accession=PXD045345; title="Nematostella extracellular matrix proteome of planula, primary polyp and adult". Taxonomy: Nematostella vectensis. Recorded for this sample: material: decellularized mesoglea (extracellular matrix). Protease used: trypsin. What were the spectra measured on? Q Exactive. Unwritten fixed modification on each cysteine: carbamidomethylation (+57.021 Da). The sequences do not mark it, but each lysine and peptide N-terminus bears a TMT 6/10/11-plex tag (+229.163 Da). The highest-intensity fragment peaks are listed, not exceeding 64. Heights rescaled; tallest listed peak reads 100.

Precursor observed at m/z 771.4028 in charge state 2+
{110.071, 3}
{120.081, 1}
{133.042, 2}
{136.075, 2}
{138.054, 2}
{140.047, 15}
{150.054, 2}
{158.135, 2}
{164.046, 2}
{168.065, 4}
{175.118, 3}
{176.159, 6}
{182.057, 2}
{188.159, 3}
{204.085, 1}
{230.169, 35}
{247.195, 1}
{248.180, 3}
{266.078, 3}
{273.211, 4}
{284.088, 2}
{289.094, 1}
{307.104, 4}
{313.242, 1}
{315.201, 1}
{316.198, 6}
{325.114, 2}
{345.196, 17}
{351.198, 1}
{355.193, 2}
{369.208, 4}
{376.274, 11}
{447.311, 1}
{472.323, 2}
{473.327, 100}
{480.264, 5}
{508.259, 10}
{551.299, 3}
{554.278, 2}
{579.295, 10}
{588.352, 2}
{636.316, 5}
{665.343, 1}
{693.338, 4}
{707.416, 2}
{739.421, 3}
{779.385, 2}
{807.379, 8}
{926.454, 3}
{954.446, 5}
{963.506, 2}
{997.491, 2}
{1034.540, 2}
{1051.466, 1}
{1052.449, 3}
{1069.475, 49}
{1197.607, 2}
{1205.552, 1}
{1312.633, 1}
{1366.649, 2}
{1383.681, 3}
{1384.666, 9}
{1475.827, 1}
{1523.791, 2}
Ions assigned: y1 +K at 376.27; y2 +P at 473.33; y3 +D at 588.35; y7 at 963.51; y8 +A at 1034.54; y9 +Y at 1197.61; b1 +D at 345.20; b2 +Y at 508.26; b3 +A at 579.30; b4 +G at 636.32; b5 +G at 693.34; b6 +N at 807.38; b7 +F at 954.45; b8 +D at 1069.48; b8-H2O at 1051.47; b8-NH3 at 1052.45; a2 at 480.26; a3 at 551.30; a5 at 665.34; a6 at 779.39; a7 at 926.45; immonium F at 120.08; immonium Y at 136.08; whole tag at 230.17
Plausible peptides: {"DYAGGNFDPK": 0.99}
Modified residues: only the fixed ones
Molecular formula: C64[13C]8H106N14[15N]2O21
Monoisotopic mass: 1540.7928 Da
Precursor mass error: -1.1 ppm
Backbone bonds with an ion: 9 of 9
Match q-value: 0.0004
Protein: Rab GDP dissociation inhibitor (NEMVEDRAFT_v1g194646, A7SXV1)
Protein positions: 161-170
Observed mass: 1540.791 Da